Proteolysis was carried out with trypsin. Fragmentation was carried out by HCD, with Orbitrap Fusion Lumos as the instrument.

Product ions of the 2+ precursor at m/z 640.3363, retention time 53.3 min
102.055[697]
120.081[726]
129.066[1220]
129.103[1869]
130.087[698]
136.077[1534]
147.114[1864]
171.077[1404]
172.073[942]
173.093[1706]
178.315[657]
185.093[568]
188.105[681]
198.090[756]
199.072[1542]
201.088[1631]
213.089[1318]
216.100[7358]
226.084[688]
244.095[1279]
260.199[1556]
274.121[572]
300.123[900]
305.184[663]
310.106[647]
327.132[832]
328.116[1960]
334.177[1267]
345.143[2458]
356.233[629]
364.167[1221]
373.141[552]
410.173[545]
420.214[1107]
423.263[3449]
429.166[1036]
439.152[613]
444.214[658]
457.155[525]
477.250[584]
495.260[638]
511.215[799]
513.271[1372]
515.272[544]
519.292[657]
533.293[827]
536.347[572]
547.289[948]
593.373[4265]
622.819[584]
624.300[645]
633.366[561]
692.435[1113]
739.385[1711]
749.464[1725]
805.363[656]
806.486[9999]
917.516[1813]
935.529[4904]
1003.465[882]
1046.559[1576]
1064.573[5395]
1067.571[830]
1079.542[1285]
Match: TNEEGGVGLYLK
Chance of being right: 0.99
Modifications: none
Chemical formula: C56H90N14O20
Calculated mass: 1278.6456 Da
Error: +9.7 ppm
Intensity explained: 66%
Order not fixed by the main ion series: T1-N2
Peak identities:
102.055  imm(E)
129.103  y1-H2O
130.087  y1-NH3
136.077  imm(Y)
147.114  y1
188.105  a2
198.090  b2-H2O
199.072  b2-NH3
216.100  b2
226.084  internal NE-H2O
244.095  internal NE
260.199  y2
327.132  b3-H2O
328.116  b3-NH3
334.177  internal GLY
345.143  b3
373.141  internal NEE
423.263  y3
457.155  b4-NH3
536.347  y4
593.373  y5
692.435  y6
749.464  y7
806.486  y8
917.516  y9-H2O
935.529  y9
1046.559  y10-H2O
1064.573  y10